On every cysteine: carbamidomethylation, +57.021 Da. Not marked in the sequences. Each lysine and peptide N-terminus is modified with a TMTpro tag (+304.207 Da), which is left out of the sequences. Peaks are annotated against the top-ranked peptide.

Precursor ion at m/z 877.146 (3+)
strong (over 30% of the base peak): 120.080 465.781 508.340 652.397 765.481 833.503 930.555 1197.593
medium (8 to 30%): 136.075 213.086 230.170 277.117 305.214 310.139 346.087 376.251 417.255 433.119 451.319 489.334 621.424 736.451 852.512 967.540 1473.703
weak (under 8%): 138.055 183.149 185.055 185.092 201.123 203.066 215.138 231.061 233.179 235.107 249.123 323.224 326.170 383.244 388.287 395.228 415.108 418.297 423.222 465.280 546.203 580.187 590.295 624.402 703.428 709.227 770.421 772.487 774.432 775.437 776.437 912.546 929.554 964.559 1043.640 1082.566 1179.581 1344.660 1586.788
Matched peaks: 930.555 is y6 | 465.781 is y6^2 | 765.481 is b4 | 652.397 is b3 | 120.080 is immonium F | 508.340 is y2 | 1197.593 is b8 | 833.503 is y5 | 489.334 is b2 | 621.424 is y3 | 852.512 is b5 | 967.540 is b6 | 1473.703 is b10 | 736.451 is y4 | 451.319 is y1 | 277.117 is int FE | 213.086 is int PD | 417.255 is y5^2 | 376.251 is b1 | 433.119 is int SDN[Deamidated]D | 310.139 is int PPD | 346.087 is int DN[Deamidated]D | 136.075 is immonium Y | 305.214 is cleaved tag | 1082.566 is b7 | 1043.640 is y7 | 423.222 is int LPPD | 203.066 is int SD | 1586.788 is b11 | 1344.660 is b9 | 185.092 is int PD-CO | 624.402 is a3 | 774.432 is y11^2 | 1179.581 is b8-H2O | 231.061 is int DN[Deamidated] | 249.123 is int FE-CO | 185.055 is int SD-H2O | 201.123 is int LS | 326.170 is int PDI | 912.546 is y6-H2O
ID: ALYLSDN[Deamidated]DFEILPPDIGK
Certainty: almost certain, 99%
Alternatives: none
Formula: C109[13C]14H191N21[15N]4O37
Theoretical neutral mass: 2628.4184 Da
Matched intensity: 88%
From protein: Ras suppressor protein 1 (RSU1, Q15404)
Position in protein: 138-155
Protein's organism: Homo sapiens
Precursor neutral mass: 2628.416 Da

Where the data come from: Species sampled: Homo sapiens. Proteins were digested with trypsin. Instrument: Orbitrap Exploris 480; fragmentation: HCD.